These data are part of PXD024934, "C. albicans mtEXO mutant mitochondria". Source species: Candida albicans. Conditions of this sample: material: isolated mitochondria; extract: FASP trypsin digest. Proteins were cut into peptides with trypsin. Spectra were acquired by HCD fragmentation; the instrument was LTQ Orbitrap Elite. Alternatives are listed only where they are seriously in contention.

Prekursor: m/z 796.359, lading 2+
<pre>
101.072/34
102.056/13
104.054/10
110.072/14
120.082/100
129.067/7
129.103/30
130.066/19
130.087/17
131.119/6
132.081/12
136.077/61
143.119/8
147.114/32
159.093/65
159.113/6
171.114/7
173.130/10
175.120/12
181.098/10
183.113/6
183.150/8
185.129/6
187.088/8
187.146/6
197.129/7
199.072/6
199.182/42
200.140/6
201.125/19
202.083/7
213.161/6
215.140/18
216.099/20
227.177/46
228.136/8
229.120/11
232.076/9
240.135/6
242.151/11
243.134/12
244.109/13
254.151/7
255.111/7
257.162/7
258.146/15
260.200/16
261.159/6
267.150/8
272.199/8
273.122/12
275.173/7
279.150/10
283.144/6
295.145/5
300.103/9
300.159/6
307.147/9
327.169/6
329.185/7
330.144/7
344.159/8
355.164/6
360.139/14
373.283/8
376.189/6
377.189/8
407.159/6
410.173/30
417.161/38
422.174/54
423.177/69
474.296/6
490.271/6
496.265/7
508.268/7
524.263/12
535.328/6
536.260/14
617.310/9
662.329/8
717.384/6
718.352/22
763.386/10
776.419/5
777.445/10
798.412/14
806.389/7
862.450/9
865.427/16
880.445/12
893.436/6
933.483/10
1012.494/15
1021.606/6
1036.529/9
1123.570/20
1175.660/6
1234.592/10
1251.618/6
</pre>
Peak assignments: imm(Q) (101.072), imm(M) (104.054), imm(F) (120.082), y1-H2O (129.103), y1-NH3 (130.087), imm(Y) (136.077), y1 (147.114), imm(W) (159.093), y2-H2O (257.162), y2-NH3 (258.146), y2 (275.173), NSQ internal (330.144), SQQ internal (344.159), b2 (360.139), b3 (417.161), y4 (490.271), y7 (718.352), y8 (865.427), y9 (1012.494)
What it could be:
1. [Acetyl]-MWGYFFGGNSQQK, firm
Elemental formula: C74H98N18O20S
Monoisotopic mass: 1590.6925 Da
Intensity explained: 35%
Protein's organism: Candida albicans
Looks chimeric with: LLIQSGVYDQVVEK, charge 2, m/z 795.95; its peaks: b2 (227.177), y4 (474.296), y6 (717.384), y7 (880.445), y10 (1123.570)